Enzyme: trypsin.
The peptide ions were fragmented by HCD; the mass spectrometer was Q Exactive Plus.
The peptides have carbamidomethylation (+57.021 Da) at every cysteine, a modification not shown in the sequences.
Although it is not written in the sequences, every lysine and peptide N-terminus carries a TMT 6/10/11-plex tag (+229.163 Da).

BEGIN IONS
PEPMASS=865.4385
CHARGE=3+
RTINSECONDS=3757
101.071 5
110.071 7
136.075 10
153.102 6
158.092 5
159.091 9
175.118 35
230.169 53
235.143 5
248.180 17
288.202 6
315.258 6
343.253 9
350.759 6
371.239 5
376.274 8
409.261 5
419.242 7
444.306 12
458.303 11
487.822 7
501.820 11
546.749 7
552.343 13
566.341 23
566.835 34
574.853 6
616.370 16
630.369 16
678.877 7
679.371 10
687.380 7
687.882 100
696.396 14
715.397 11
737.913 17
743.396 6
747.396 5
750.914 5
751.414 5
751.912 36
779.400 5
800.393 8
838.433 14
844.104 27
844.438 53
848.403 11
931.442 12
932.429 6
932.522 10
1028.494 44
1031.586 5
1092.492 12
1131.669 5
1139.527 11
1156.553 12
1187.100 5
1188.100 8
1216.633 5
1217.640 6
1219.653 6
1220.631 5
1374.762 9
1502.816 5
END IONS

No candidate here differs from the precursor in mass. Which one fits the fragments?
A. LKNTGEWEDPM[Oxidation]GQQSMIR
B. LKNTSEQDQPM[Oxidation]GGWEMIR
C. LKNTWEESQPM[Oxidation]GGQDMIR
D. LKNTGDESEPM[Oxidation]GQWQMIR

B
Number of matched b and y ions: 6 for A, 17 for B, 6 for C and 6 for D.

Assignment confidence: almost certain
Annotated peaks: Q immonium (101.071), y1-NH3 (158.092), W immonium (159.091), y1 (175.118), tag ion (230.169), y2 (288.202), a1 (315.258), b1 (343.253), b2(2+) (350.759), y3 (419.242), b4(2+) (458.303), b5(2+) (501.820), y9(2+) (546.749), b6(2+) (566.341), b7(2+) (630.369), b8-H2O(2+) (678.877), b8-NH3(2+) (679.371), b8(2+) (687.882), b9-NH3(2+) (743.396), b9(2+) (751.912), prec-CH4SO(3+) (844.104), prec-CH4SO(3+) 13C (844.438), y7 (848.403), y8-CH4SO (931.442), y9-CH4SO (1028.494), y9 (1092.492), b6 (1131.669), y10-CH4SO (1156.553), b8 (1374.762), b9 (1502.816)